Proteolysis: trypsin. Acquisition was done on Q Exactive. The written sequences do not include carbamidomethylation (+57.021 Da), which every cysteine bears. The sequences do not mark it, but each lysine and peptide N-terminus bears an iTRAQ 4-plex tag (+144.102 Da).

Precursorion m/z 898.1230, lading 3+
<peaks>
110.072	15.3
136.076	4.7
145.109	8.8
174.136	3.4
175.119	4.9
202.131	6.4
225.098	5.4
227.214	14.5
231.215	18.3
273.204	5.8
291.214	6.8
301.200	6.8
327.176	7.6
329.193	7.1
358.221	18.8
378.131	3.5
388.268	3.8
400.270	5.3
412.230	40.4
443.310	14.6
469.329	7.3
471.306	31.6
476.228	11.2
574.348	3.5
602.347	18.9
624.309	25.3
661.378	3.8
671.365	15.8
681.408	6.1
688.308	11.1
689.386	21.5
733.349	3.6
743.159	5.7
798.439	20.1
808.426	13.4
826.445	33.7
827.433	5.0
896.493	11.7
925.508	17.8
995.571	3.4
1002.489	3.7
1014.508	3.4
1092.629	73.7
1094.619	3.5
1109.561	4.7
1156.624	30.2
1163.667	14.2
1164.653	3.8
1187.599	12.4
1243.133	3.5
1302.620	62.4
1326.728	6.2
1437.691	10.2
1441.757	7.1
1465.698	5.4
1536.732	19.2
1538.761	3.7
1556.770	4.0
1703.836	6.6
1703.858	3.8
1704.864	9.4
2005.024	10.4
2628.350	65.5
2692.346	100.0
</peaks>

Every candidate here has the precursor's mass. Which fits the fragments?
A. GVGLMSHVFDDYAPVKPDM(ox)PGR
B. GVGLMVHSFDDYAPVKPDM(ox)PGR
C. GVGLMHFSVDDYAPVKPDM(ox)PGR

Option A, GVGLMSHVFDDYAPVKPDM(ox)PGR.

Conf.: 0.99
Ions assigned: {"110.072": "immonium H", "136.076": "immonium Y", "145.109": "tag ion", "174.136": "a1", "175.119": "y1", "202.131": "b1", "225.098": "int SH", "273.204": "a2", "301.200": "b2", "329.193": "y3", "358.221": "b3", "378.131": "int FDD", "412.230": "y4-CH4SO", "443.310": "a4", "469.329": "int PVK", "471.306": "b4", "476.228": "y4", "574.348": "a5", "602.347": "b5", "624.309": "y6-CH4SO", "661.378": "a6", "671.365": "b6-H2O", "681.408": "int PVKPD", "688.308": "y6", "689.386": "b6", "733.349": "b12 2+", "798.439": "a7", "808.426": "b7-H2O", "826.445": "b7", "925.508": "b8", "995.571": "y8-CH4SO", "1002.489": "y16 2+", "1092.629": "y9-CH4SO", "1156.624": "y9", "1163.667": "y10-CH4SO", "1187.599": "b10", "1302.620": "b11", "1326.728": "y11-CH4SO", "1437.691": "a12", "1441.757": "y12-CH4SO", "1465.698": "b12", "1536.732": "b13", "1703.858": "y14-CH4SO", "2005.024": "b16", "2692.346": "precursor"}